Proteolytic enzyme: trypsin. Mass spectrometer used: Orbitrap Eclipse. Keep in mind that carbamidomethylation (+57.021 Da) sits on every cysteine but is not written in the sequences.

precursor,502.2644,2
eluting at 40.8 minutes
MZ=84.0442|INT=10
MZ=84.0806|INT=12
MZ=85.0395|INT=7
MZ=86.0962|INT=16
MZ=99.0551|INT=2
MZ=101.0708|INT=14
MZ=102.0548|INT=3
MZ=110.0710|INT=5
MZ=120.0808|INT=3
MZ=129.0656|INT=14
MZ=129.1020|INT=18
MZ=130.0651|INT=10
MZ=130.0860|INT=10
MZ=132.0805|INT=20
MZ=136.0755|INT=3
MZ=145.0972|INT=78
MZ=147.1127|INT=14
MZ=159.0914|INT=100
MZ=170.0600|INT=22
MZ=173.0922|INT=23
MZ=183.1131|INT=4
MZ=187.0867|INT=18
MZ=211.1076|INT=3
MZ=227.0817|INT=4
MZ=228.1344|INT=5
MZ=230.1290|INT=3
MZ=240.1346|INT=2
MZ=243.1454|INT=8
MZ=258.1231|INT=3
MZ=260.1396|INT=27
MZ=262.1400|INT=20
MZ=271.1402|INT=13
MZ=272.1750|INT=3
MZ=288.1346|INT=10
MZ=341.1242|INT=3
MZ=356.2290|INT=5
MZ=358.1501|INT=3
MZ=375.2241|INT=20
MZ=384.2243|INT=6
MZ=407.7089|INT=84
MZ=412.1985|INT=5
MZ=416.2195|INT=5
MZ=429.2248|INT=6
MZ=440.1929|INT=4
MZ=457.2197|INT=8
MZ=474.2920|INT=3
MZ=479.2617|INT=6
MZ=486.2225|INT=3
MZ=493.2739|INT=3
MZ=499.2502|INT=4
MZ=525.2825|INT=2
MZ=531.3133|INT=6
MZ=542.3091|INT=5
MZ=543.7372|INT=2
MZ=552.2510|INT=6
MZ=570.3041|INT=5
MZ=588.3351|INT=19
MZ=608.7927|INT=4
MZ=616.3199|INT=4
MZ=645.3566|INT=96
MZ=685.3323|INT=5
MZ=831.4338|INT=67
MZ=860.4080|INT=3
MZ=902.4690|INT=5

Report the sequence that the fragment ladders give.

Converting the precursor at m/z 502.2644 (2+) to neutral mass gives 1002.514 Da.

The y ions, taken from the C-terminus, build up from water plus a proton (19.018):
y1 147.1127: +128.0949 = K
y2 262.1400: +115.0273 = D
y3 375.2241: +113.0841 = L/I
y4 474.2920: +99.0679 = V
y5 531.3133: +57.0213 = G
y6 588.3351: +57.0218 = G
y7 645.3566: +57.0215 = G
y8 831.4338: +186.0772 = W
y9 902.4690: +71.0352 = A
Interval from the last y ion to the full peptide (MH+): 101.05 = T

The match is TAWGGGVIDK (calculated mass 1002.513 Da). Note that the steps do not separate L from I.

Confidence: near certain
Fragment assignments: 84.0806 -> imm(K-NH3); 86.0962 -> imm(L/I); 129.1020 -> y1-H2O; 130.0860 -> y1-NH3; 145.0972 -> a2; 147.1127 -> y1; 159.0914 -> imm(W); 173.0922 -> b2; 230.1290 -> int AW-CO; 258.1231 -> int AW; 262.1400 -> y2; 271.1402 -> int GGGV; 358.1501 -> int WGGG; 375.2241 -> y3; 407.7089 -> y8-NH3^2; 416.2195 -> y8^2; 474.2920 -> y4; 531.3133 -> y5; 588.3351 -> y6; 645.3566 -> y7; 831.4338 -> y8; 902.4690 -> y9